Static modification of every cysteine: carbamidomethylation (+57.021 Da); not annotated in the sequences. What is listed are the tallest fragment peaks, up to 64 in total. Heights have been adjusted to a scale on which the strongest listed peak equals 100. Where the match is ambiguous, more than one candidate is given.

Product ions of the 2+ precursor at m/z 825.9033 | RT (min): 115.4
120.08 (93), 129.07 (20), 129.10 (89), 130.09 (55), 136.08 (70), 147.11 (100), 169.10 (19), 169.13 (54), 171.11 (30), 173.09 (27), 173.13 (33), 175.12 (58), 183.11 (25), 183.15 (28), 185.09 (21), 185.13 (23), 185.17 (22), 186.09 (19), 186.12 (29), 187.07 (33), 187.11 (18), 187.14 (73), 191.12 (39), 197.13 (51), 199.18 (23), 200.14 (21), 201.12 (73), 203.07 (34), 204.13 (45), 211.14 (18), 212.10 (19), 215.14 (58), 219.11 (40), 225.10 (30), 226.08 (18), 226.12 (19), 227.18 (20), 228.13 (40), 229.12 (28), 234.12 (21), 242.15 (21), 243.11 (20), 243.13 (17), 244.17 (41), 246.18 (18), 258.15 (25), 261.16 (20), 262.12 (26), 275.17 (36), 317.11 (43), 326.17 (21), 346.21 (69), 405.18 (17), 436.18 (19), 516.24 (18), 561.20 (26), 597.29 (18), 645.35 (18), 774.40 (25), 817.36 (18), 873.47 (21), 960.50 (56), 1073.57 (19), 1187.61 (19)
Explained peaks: y1 at 147.11; y2 at 204.13; y3 at 275.17; y4 at 346.21; y7 at 645.35; y8 at 774.40; y9 at 873.47; y10 at 960.50; y11 at 1073.57; y12 at 1187.61; b2 at 203.07; b3 at 317.11; y1-H2O at 129.10; y1-NH3 at 130.09; y2-H2O at 186.12; y2-NH3 at 187.11; y3-NH3 at 258.15; b5-NH3 at 561.20; internal-AVA at 242.15; immonium F at 120.08
ID: SDNFNISVEEAVAAGK (high)
Calculated mass: 1649.7897 Da; Share of listed intensity explained: 39%; Backbone bonds with an ion: 12 of 15; Neutral mass: 1649.792 Da; Stretches of unproven order: S1-D2, E10-V12

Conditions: The study covers Caenorhabditis elegans and Homo sapiens. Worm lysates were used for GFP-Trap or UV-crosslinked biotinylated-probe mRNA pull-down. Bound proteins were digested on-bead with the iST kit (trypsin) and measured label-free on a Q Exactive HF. Enzymatic digestion was performed using trypsin. The peptide ions were fragmented by HCD; the mass spectrometer was Q Exactive HF.